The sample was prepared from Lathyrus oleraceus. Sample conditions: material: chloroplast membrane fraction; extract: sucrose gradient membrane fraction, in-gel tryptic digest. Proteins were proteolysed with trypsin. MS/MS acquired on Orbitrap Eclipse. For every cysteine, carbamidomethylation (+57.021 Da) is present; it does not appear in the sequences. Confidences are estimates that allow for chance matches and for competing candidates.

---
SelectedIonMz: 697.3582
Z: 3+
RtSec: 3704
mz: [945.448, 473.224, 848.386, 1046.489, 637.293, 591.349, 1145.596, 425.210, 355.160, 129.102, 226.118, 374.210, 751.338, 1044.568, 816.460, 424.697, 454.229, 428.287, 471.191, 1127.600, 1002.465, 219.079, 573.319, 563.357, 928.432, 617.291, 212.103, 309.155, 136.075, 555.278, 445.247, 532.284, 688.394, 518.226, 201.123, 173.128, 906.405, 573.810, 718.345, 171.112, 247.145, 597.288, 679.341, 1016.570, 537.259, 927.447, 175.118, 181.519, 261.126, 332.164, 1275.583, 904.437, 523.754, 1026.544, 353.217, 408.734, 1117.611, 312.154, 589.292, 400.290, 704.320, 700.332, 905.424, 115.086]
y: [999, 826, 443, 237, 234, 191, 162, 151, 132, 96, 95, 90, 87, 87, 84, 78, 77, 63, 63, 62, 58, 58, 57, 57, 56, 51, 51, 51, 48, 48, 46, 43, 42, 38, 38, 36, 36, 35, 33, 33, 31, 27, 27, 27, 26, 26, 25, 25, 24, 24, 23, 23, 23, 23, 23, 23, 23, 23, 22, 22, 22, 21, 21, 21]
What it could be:
- KISVYPQEVTPPNPDSYR (confident, 99%)
Calculated mass: 2089.0480 Da; Intensity explained: 77%; Protein's organism: Pisum sativum; Order not fixed by the main ion series: K1-V4, E8-V9, P14-D15, S16-Y17
Peak labels: 136.08 is imm. Y; 173.13 is internal IS-CO; 175.12 is y(1); 201.12 is internal IS; 212.10 is internal PN; 226.12 is internal PQ; 309.16 is internal PPN; 355.16 is internal PQE; 400.29 is a(4); 408.73 is b(7)++; 424.70 is y(7)++; 425.21 is y(3); 428.29 is b(4); 454.23 is internal PQEV; 473.22 is y(8)++; 518.23 is internal YPQE; 523.75 is y(9)++; 555.28 is internal PQEVT; 563.36 is a(5); 573.32 is b(10)++; 591.35 is b(5); 637.29 is y(5); 688.39 is b(6); 751.34 is y(6); 816.46 is b(7); 848.39 is y(7); 945.45 is y(8); 1016.57 is a(9); 1044.57 is b(9); 1046.49 is y(9); 1127.60 is b(10)-H2O